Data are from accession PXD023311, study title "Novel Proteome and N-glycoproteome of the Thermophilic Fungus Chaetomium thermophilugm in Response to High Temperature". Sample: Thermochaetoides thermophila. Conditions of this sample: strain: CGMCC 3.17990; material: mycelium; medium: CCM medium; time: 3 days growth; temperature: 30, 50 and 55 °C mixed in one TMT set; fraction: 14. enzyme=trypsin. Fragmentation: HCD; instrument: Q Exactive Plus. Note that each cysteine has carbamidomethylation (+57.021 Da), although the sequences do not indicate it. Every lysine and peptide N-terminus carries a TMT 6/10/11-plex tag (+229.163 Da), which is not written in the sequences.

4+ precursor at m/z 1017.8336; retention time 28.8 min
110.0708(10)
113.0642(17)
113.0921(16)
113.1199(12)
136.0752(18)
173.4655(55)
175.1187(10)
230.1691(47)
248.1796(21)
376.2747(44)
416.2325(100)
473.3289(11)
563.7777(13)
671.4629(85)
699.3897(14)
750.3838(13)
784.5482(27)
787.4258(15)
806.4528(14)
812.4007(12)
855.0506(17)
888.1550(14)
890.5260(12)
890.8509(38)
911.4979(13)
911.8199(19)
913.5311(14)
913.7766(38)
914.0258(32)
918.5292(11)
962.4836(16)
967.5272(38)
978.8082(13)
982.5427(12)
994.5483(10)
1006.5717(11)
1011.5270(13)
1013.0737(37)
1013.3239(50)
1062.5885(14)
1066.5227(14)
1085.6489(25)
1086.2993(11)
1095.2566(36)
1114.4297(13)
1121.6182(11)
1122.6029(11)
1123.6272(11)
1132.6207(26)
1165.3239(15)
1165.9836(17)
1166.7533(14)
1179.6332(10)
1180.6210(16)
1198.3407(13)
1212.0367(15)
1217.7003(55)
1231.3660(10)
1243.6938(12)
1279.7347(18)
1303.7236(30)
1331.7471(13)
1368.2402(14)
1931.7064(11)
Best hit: ADPSPDKIDLGIGAYRDDNAKPWVLPVVK picked at isotope +2 (prob. 90%)
Modified residues: only the fixed ones
Calculated mass: 4065.3074 Da
Intensity explained: 51%
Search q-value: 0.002
From protein: Aspartate aminotransferase (CTHT_0031520, G0S4M3)
Position in protein: 63-91
Peak assignments: {"416.23": "b2", "671.46": "y4", "1217.70": "y27^3+", "1013.32": "p-NH3^4+ iso1", "230.17": "intact tag", "376.27": "y1", "913.78": "y27^4+ iso1", "967.53": "b21^3+", "1013.07": "p-NH3^4+", "914.03": "y27^4+ iso2", "784.55": "y5", "1132.62": "b25^3+", "1085.65": "y23^3+", "136.08": "imm Y", "855.05": "y11^2+", "1166.75": "y8", "913.53": "y27^4+", "699.39": "b9^2+", "890.53": "y20^3+", "812.40": "b6", "1179.63": "b18^2+"}